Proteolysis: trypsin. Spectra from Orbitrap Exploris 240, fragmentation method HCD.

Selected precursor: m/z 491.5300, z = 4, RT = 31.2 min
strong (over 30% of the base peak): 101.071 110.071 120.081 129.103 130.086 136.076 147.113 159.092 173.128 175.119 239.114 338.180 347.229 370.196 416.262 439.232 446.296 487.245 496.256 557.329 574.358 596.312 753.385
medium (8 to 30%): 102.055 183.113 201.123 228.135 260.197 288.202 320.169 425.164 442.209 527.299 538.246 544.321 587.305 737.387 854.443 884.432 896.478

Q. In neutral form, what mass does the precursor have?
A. In daltons, 1962.091, from (m/z − 1.00728) × 4.

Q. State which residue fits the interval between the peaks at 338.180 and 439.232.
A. The residue matching the gap of 101.052 is threonine (T), residue mass 101.048.

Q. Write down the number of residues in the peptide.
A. Length: 18 residues.

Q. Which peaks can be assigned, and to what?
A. 147.11 y1+, 260.20 y2+, 347.23 y3+, 446.30 y4+, 574.36 y5+, 201.12 b2+, 338.18 b3+, 439.23 b4+, 596.31 b11++, 129.10 y1-H2O+, 130.09 y1-NH3+, 557.33 y5-NH3+, 527.30 y10-H2O++, 183.11 b2-H2O+, 320.17 b3-H2O+, 587.31 b11-H2O++, 173.13 a2+, 228.14 int(VQ), 239.11 int(HT), 101.07 imm Q, 110.07 imm H

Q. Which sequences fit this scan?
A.
1) SLHTPSLRPSDVVQVSLK | very strong

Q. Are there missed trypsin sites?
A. No, none.